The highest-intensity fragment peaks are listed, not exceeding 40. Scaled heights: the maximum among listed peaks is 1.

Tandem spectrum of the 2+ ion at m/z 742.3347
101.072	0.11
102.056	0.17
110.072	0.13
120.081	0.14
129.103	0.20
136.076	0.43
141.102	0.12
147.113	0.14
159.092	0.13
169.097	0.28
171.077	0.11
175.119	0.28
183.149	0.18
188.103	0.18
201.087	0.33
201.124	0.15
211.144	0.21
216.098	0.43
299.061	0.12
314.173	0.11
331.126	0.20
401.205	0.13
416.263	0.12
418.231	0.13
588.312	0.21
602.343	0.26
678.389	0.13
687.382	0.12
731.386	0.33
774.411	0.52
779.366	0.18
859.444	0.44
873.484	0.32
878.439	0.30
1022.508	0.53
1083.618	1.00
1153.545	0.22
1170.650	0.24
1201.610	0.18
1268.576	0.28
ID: NTDMYQEWLQR
Certainty: 99%
Theoretical neutral mass: 1482.6562 Da | Intensity explained: 42% | Cleavages seen: 8 of 10 | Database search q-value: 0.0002 | Protein: CS domain-containing protein (Tb11.01.3290, Q383D2) | Position in protein: 427-437 | Order taken from the database: N1-T2, L9-Q10
Assigned peaks:
ion	m/z
y7	1022.51
y6	859.44
b2	216.10
imm. Y	136.08
y5	731.39
y9	1268.58
y1	175.12
y4	602.34
y8	1153.55
b3	331.13
a2	188.10
imm. E	102.06
imm. W	159.09
y3	416.26
imm. Q	101.07

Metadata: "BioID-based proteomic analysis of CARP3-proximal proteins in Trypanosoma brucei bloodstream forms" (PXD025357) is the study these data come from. Derived from Trypanosoma brucei. Sample details: material: cells; time: bloodstream form. Proteins were subjected to digestion with trypsin. Instrument: Q Exactive. Fragments with a clear isotope pattern were recalculated as singly charged ions.